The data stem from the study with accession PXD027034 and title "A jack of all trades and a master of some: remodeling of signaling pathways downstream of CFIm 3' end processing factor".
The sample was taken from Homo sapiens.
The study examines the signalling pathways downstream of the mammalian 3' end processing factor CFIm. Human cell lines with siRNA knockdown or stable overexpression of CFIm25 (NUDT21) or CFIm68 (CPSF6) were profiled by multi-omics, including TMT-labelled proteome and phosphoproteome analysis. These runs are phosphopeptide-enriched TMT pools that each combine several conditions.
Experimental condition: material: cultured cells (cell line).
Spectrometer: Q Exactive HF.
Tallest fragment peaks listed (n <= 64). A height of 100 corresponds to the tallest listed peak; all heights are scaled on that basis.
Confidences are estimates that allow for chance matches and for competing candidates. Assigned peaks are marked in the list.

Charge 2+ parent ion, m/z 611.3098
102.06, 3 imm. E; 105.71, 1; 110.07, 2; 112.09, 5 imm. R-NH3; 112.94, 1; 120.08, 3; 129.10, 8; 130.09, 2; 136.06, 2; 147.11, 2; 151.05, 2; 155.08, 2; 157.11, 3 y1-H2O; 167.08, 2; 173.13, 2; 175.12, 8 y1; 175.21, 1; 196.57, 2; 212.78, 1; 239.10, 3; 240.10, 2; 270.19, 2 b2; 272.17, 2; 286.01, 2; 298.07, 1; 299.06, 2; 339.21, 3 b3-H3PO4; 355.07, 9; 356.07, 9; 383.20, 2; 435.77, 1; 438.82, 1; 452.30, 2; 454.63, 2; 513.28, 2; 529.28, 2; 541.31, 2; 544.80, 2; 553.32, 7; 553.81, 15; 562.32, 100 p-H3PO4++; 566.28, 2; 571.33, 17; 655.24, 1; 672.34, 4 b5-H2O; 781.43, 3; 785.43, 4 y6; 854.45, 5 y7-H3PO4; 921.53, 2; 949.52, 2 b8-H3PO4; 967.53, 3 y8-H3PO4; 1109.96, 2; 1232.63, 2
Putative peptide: RIS(+79.97)PRDELR
P(correct): 0.99
Other contenders: nothing close
Elemental formula: C47H85N18O18P
Precursor error: +1.9 ppm
Explained intensity: 52%
Bonds covered: 3 of 8
Neutral mass: 1220.605 Da